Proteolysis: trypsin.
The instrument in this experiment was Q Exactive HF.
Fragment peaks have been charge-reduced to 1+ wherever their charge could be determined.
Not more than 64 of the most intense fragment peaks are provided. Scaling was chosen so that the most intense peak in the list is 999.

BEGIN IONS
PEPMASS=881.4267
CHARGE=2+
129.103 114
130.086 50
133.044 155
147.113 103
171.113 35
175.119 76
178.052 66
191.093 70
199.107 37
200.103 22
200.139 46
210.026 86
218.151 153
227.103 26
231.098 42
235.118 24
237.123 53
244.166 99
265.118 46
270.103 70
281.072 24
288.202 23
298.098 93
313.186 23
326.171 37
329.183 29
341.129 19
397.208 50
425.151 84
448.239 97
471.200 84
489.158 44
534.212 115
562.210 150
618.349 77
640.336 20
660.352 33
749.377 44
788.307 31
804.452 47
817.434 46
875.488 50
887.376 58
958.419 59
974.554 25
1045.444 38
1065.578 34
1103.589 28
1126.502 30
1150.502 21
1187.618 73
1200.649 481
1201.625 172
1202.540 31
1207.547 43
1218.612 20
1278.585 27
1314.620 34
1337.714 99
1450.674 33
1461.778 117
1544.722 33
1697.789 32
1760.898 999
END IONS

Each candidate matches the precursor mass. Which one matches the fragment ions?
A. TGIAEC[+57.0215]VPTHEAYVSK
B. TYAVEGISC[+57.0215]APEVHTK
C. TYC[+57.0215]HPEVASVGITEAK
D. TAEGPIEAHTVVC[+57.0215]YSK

(C)
Matching b and y ions: 1 for A, 4 for B, 20 for C and 2 for D.

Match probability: 99%
Peak assignments: y12 (1200.649); immonium C(cam) (133.044); y2 (218.151); b4 (562.210); a4 (534.212); y1-H2O (129.103); y1 (147.113); y13 (1337.714); y4 (448.239); b3 (425.151); y6 (618.349); b8 (958.419); b7 (887.376); a2 (237.123); y1-NH3 (130.086); internal PEVA (397.208); y9 (875.488); y8 (804.452); y2-H2O (200.139); b2 (265.118); y14++ (749.377); b9 (1045.444); internal PEV (326.171); b12 (1314.620); y13-H2O++ (660.352); b14 (1544.722); b6 (788.307); b10-H2O (1126.502); y3-H2O (329.183); y11 (1103.589); y10 (974.554)